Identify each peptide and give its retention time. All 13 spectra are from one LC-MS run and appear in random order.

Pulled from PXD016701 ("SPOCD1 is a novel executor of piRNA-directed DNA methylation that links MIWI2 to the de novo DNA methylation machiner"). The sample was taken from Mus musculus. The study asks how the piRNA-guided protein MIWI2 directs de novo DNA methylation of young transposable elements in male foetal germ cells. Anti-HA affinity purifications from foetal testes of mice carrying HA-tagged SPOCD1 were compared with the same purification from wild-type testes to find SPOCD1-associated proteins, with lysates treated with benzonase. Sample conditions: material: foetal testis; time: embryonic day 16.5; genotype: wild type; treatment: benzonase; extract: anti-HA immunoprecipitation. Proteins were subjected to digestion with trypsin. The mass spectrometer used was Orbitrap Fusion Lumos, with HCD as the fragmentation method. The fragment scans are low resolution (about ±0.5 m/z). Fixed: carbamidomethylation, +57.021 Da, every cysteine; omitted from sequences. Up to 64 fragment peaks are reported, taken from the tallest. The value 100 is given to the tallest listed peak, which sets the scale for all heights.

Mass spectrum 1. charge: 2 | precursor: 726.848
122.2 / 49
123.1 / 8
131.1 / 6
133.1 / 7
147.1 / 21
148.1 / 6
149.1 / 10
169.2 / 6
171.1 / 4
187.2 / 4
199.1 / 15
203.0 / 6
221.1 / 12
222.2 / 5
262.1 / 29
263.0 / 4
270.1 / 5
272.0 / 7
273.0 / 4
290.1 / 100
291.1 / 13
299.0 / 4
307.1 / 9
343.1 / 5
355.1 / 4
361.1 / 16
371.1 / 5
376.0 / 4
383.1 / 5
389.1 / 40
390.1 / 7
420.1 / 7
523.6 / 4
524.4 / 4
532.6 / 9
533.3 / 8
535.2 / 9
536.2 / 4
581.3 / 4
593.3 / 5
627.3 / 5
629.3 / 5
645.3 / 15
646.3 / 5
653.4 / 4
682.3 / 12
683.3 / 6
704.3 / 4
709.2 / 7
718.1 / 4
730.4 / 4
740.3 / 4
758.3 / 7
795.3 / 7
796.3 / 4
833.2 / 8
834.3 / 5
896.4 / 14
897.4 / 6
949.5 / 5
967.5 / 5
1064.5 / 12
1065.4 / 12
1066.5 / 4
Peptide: CEVPATLFDICK
ID confidence: very high
Also possible: none
Fragment matches:
147.1  y1 +K
307.1  y2 +C
420.1  y3 +I
535.2  y4 +D
682.3  y5 +F
795.3  y6 +L
896.4  y7 +T
967.5  y8 +A
1064.5  y9 +P
290.1  b2 +CE
389.1  b3 +V
949.5  y8-H2O
272.0  b2-H2O
371.1  b3-H2O
133.1  a1
262.1  a2
361.1  a3
390.1  b3+i
536.2  y4+i
683.3  y5+i
796.3  y6+i
897.4  y7+i
RT: 100.1 min

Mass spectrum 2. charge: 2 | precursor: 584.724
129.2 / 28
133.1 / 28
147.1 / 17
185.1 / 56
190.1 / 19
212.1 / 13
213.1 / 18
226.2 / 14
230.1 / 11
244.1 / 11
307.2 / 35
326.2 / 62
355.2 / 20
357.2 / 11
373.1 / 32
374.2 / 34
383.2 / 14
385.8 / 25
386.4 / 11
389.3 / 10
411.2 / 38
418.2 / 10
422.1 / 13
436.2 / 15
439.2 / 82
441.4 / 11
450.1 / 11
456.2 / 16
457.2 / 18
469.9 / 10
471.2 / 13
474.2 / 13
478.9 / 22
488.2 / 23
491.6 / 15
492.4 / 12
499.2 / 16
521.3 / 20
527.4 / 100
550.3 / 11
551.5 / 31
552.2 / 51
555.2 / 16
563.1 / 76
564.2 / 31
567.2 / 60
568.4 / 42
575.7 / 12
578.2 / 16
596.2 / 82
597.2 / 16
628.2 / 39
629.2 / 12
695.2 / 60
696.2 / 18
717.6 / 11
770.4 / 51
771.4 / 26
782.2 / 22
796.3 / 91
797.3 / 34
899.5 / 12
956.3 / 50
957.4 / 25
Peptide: DPCTVCECK
ID confidence: very high
Also possible: none
Fragment matches:
147.1  y1 +K
307.2  y2 +C
436.2  y3 +E
596.2  y4 +C
695.2  y5 +V
796.3  y6 +T
956.3  y7 +C
478.9  y7^2
527.4  y8^2 +P
213.1  b2 +DP
373.1  b3 +C
474.2  b4 +T
129.2  y1-H2O
418.2  y3-H2O
578.2  y4-H2O
355.2  b3-H2O
456.2  b4-H2O
555.2  b5-H2O
185.1  a2
575.7  precursor-H2O^2
597.2  y4+i
696.2  y5+i
797.3  y6+i
957.4  y7+i
RT: 38.3 min

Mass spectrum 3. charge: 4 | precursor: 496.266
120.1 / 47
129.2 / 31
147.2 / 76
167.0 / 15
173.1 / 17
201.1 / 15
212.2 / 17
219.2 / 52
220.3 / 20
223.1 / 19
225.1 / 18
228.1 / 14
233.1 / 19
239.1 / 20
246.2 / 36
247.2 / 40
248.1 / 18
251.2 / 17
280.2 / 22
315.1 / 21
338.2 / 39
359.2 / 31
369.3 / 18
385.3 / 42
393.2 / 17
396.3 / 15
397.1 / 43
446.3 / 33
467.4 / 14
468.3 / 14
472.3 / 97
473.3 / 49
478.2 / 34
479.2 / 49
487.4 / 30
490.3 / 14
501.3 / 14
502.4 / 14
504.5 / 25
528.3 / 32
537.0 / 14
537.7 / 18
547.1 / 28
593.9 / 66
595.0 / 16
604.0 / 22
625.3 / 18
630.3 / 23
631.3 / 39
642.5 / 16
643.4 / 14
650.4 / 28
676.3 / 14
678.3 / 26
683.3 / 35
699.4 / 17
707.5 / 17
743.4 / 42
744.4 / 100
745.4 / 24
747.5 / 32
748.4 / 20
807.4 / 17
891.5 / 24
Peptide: KMVLPNLLEHETMAEVK
ID confidence: very high
Also possible: none
Fragment matches:
147.2  y1 +K
246.2  y2 +V
446.3  y4 +AE
678.3  y6 +TM
807.4  y7 +E
593.9  y10^2 +LEH
650.4  y11^2 +L
707.5  y12^2 +N
359.2  b3 +KMV
472.3  b4 +L
683.3  b6 +PN
129.2  y1-H2O
RT: 87.6 min

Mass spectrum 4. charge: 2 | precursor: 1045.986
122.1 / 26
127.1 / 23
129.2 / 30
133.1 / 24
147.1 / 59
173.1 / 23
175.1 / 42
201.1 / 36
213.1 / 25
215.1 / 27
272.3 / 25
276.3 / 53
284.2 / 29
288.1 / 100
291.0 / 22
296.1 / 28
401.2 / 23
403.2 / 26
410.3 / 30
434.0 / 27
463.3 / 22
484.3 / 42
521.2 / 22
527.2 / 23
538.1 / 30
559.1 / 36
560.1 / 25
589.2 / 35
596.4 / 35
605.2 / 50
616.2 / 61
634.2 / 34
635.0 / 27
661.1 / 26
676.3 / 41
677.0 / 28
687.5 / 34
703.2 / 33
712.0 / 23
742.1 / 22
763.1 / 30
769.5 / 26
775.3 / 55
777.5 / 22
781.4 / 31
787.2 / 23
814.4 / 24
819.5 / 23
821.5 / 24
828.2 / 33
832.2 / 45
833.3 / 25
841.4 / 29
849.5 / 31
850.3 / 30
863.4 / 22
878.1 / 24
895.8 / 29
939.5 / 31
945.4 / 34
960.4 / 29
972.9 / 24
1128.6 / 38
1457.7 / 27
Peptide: ACSDSLESIPAGQVASDDLR
ID confidence: very high
Also possible: none
Fragment matches:
175.1  y1 +R
288.1  y2 +L
403.2  y3 +D
605.2  y5 +SD
676.3  y6 +A
775.3  y7 +V
960.4  y9 +GQ
1128.6  y11 +PA
1457.7  y14 +ESI
434.0  b4
521.2  b5 +S
634.2  b6 +L
763.1  b7 +E
878.1  y17-H2O^2
616.2  b6-H2O
832.2  b8-H2O
945.4  b9-H2O
291.0  a3
833.3  b8-H2O+i
RT: 87.0 min

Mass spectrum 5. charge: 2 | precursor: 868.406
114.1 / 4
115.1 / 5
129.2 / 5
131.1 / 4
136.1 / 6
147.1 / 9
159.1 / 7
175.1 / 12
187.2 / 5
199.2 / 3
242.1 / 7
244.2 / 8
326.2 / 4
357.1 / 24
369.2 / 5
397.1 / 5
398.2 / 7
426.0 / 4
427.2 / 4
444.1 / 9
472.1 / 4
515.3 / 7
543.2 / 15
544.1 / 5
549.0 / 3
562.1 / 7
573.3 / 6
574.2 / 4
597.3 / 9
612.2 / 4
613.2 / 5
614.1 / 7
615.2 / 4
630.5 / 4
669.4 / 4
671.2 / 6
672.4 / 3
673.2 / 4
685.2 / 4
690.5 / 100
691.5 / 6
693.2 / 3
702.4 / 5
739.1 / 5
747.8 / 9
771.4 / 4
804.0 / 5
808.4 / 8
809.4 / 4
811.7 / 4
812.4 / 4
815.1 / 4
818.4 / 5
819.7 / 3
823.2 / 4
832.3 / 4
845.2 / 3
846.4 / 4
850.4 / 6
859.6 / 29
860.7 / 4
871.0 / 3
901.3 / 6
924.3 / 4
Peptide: (+42.01)-AQDWAGFSEEELRR
ID confidence: very high
Also possible: none
Fragment matches:
175.1  y1 +R
444.1  y3 +LR
573.3  y4 +E
702.4  y5 +E
690.5  y11^2
747.8  y12^2 +D
114.1  b1 +(+42.01)-A
242.1  b2 +Q
357.1  b3 +D
543.2  b4 +W
614.1  b5 +A
671.2  b6 +G
818.4  b7 +F
427.2  y3-NH3
597.3  y10^2 or b5-NH3
859.6  precursor-H2O^2
159.1  Imm-W
544.1  b4+i
RT: 98.2 min

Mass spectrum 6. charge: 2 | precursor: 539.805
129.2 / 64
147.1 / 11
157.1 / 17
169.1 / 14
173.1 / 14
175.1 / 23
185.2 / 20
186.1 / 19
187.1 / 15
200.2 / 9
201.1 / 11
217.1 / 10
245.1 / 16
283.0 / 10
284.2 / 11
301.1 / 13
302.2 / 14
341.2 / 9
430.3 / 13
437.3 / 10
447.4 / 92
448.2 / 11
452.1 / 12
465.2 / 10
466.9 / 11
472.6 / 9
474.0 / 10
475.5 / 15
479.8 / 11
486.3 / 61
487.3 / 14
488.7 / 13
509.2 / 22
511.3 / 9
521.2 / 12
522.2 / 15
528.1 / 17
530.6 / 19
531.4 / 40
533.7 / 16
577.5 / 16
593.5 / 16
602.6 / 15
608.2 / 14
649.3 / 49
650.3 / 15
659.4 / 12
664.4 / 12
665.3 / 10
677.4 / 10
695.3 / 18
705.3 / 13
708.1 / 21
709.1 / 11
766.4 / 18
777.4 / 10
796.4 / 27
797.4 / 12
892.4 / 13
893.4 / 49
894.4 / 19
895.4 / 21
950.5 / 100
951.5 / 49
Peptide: KGPFYPTLR
ID confidence: very high
Also possible: none
Fragment matches:
175.1  y1 +R
486.3  y4 +PTL
649.3  y5 +Y
796.4  y6 +F
893.4  y7 +P
447.4  y7^2
950.5  y8 +G
186.1  b2 +KG
283.0  b3 +P
430.3  b4 +F
157.1  y1-H2O
169.1  b2-NH3
487.3  y4+i
650.3  y5+i
797.4  y6+i
894.4  y7+i
951.5  y8+i
RT: 60.0 min

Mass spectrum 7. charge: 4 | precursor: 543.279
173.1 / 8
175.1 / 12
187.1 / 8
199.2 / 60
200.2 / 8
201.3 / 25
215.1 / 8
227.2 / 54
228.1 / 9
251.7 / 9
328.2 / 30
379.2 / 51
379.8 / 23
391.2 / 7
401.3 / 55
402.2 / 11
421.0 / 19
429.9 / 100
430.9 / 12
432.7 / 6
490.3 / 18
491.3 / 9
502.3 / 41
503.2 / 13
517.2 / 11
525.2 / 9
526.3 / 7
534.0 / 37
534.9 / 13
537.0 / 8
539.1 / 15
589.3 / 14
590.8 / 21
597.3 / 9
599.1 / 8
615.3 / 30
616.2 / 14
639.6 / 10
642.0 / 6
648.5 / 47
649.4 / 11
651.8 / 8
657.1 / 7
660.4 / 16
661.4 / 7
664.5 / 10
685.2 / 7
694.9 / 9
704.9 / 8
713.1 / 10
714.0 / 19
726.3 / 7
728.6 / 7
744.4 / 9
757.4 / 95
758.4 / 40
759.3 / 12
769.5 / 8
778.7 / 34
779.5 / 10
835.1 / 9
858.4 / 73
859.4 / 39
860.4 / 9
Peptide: VTCRPPKEVIDMELTPER
ID confidence: very high
Also possible: none
Fragment matches:
175.1  y1 +R
401.3  y3 +PE
502.3  y4 +T
251.7  y4^2
615.3  y5 +L
744.4  y6 +E
517.2  b4
648.5  b11^2
432.7  b11^3
714.0  b12^2 +M
778.7  b13^2 +E
835.1  b14^2 +L
726.3  y6-H2O
704.9  b12-H2O^2
769.5  b13-H2O^2
173.1  a2
201.3  b2 or y3^2
590.8  b10^2 or b15^3
597.3  b5-NH3 or y5-H2O
539.1  precursor-H2O^4
402.2  y3+i
503.2  y4+i
616.2  y5+i
RT: 71.7 min

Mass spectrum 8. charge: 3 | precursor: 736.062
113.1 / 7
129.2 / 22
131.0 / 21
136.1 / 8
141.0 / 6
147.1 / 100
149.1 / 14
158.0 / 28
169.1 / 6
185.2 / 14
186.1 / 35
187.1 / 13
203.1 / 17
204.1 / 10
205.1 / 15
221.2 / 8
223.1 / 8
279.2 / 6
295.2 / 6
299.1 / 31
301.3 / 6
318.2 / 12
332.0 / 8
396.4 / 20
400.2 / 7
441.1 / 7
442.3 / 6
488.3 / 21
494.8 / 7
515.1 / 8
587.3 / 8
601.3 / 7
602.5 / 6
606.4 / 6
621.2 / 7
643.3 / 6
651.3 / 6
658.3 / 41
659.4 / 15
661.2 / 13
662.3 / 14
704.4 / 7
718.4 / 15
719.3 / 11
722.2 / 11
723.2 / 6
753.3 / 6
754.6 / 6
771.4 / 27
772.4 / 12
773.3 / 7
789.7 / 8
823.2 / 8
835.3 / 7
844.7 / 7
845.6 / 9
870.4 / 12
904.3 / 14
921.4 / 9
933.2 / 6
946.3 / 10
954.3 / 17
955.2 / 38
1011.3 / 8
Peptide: NAITDDYKVTSQVLGLGINGK
ID confidence: very high
Also possible: none
Fragment matches:
147.1  y1 +K
204.1  y2 +G
318.2  y3 +N
488.3  y5 +GI
601.3  y6 +L
658.3  y7 +G
771.4  y8 +L
870.4  y9 +V
643.3  y13^2
954.3  y18^2
1011.3  y19^2 +I
186.1  b2 +NA
299.1  b3 +I
400.2  b4 +T
515.1  b5 +D
921.4  b8 +DYK
718.4  b13^2
129.2  y1-H2O
169.1  b2-NH3
158.0  a2
904.3  y17^2 or b8-NH3
136.1  Imm-Y
659.4  y7+i
772.4  y8+i
RT: 103.5 min

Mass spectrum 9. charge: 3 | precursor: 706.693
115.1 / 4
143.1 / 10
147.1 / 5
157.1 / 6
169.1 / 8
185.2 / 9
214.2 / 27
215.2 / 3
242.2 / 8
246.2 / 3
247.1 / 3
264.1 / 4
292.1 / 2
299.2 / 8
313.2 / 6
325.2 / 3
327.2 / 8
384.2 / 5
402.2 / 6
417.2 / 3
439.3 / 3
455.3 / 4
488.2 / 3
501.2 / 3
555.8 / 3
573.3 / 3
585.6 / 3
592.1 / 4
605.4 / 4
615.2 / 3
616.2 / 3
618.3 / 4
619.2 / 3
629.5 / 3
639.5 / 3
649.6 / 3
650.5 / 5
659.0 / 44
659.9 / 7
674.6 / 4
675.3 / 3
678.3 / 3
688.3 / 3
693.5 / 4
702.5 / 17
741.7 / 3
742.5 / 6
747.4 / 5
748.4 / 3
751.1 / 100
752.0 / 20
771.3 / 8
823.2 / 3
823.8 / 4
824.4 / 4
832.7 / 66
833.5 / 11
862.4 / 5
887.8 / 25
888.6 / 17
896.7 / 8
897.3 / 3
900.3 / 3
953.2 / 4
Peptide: AAALQYPSPSAAQDMVDRVK
ID confidence: very high
Also possible: none
Fragment matches:
147.1  y1 +K
246.2  y2 +V
402.2  y3 +R
747.4  y6 +MVD
862.4  y7 +D
659.0  y12^2
702.5  y13^2 +S
751.1  y14^2 +P
832.7  y15^2 +Y
896.7  y16^2 +Q
143.1  b2 +AA
214.2  b3 +A
327.2  b4 +L
455.3  b5 +Q
618.3  b6 +Y
887.8  y16-H2O^2 or y16-NH3^2
748.4  y6+i
RT: 85.8 min

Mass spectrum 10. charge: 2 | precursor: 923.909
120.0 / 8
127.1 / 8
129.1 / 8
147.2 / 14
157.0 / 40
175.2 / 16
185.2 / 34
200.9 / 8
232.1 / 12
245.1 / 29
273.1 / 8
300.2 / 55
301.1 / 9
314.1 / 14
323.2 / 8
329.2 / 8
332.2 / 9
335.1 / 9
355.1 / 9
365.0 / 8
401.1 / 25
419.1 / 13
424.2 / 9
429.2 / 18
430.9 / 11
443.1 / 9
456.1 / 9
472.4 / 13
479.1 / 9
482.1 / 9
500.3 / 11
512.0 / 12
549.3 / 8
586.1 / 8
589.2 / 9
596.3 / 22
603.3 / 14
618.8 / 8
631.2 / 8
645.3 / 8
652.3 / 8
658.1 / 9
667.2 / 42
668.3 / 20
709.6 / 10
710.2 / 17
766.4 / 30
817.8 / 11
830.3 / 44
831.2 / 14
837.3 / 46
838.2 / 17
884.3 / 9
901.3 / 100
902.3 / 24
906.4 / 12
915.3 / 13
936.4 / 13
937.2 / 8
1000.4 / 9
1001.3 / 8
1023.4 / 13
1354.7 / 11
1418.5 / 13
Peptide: AIDEPSFSVAYANM(+15.99)CR
ID confidence: very high
Also possible: none
Fragment matches:
175.2  y1 +R
335.1  y2 +C
482.1  y3 +M(+15.99)
596.3  y4 +N
667.2  y5 +A
830.3  y6 +Y
901.3  y7 +A
1000.4  y8 +V
1418.5  y12
185.2  b2 +AI
300.2  b3 +D
429.2  b4 +E
884.3  y7-NH3
652.3  y11-H2O^2
401.1  a4
157.0  a2 or y1-H2O
120.0  Imm-F
668.3  y5+i
831.2  y6+i
902.3  y7+i
RT: 85.1 min

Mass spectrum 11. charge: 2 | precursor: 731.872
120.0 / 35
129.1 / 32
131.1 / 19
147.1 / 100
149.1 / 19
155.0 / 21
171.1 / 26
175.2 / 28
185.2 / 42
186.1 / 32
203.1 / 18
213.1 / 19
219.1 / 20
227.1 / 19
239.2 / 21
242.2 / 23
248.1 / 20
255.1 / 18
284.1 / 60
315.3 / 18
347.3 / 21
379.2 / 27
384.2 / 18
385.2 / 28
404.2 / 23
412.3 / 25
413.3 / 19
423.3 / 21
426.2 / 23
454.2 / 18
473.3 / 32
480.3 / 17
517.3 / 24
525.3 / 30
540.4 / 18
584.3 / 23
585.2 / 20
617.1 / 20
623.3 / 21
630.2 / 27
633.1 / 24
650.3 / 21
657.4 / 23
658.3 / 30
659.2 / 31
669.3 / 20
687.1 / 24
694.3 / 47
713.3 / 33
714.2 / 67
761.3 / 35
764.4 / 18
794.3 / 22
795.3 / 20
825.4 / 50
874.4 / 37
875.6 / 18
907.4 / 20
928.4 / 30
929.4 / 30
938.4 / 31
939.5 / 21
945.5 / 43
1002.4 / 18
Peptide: LGLLGALMAEDGM(+15.99)R
ID confidence: very high
Also possible: none
Fragment matches:
175.2  y1 +R
379.2  y3 +GM(+15.99)
623.3  y5 +ED
694.3  y6 +A
825.4  y7 +M
938.4  y8 +L
171.1  b2 +LG
284.1  b3 +L
454.2  b5 +LG
525.3  b6 +A
939.5  y8+i
RT: 112.0 min

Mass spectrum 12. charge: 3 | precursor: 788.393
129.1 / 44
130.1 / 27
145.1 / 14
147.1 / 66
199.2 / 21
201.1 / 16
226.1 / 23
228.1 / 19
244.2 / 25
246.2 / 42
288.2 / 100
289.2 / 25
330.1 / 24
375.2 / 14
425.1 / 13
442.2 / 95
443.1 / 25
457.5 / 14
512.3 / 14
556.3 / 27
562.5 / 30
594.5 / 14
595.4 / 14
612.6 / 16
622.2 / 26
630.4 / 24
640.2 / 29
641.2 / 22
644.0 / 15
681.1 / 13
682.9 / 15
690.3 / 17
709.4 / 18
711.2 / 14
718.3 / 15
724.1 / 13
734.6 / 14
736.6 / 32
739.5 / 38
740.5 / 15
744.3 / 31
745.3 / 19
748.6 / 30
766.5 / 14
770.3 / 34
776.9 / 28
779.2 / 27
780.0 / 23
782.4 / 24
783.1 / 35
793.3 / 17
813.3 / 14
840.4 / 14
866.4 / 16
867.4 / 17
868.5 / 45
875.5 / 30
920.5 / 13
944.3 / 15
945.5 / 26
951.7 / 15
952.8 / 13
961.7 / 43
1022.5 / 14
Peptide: ARVDPTVENEETFMNRVEVK
ID confidence: very high
Also possible: none
Fragment matches:
147.1  y1 +K
246.2  y2 +V
375.2  y3 +E
630.4  y5 +RV
744.3  y6 +N
875.5  y7 +M
1022.5  y8 +F
562.5  y9^2 +T
748.6  y12^2 +NEE
961.7  y16^2
228.1  b2 +AR
442.2  b4 +VD
739.5  b7 +PTV
868.5  b8 +E
556.3  b10^2 +NE
867.4  b15^2
945.5  b16^2 +R
129.1  y1-H2O
782.4  precursor-H2O^3
443.1  b4+i
740.5  b7+i
745.3  y6+i
RT: 75.6 min

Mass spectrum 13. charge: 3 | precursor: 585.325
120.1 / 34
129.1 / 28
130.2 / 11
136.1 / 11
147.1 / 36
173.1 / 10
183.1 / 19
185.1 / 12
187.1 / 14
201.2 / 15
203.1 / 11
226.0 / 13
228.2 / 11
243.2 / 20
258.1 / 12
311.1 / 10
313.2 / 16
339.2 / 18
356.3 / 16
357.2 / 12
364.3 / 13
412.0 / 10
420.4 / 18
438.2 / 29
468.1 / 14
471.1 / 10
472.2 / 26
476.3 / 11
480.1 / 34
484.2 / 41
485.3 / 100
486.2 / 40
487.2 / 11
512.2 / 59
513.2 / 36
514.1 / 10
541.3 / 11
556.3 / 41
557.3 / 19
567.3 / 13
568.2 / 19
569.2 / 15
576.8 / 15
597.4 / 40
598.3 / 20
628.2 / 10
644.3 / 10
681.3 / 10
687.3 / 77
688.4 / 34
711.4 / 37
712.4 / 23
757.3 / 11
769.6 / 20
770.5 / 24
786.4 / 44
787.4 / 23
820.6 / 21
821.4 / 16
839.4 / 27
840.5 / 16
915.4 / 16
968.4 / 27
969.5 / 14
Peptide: DRIVLNQEVMAPGAIK
ID confidence: very high
Also possible: none
Fragment matches:
147.1  y1 +K
485.3  y5
556.3  y6 +A
687.3  y7 +M
786.4  y8 +V
915.4  y9 +E
484.2  b4
597.4  b5 +L
711.4  b6 +N
356.3  b6^2
839.4  b7 +Q
420.4  b7^2
968.4  b8 +E
313.2  y3-H2O
821.4  b7-H2O
486.2  y5+i
557.3  y6+i
598.3  b5+i
688.4  y7+i
787.4  y8+i
840.5  b7+i
969.5  b8+i
RT: 81.8 min